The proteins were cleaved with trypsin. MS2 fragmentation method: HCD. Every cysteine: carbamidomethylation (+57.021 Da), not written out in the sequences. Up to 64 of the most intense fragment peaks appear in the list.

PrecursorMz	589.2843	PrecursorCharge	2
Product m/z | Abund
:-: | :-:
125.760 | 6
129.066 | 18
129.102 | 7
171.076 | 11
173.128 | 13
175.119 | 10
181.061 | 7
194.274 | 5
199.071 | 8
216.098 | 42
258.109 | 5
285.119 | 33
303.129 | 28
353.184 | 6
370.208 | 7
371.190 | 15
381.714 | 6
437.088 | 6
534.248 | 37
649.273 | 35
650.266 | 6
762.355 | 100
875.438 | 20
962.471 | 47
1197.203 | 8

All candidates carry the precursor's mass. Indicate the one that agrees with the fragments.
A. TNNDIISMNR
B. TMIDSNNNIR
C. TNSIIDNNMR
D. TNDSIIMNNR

TNSIIDNNMR, labeled C.

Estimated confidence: 99%
Marked peaks: 175.119 y1, 199.071 b2-NH3, 216.098 b2, 285.119 b3-H2O, 303.129 b3, 534.248 y4, 649.273 y5, 762.355 y6, 875.438 y7, 962.471 y8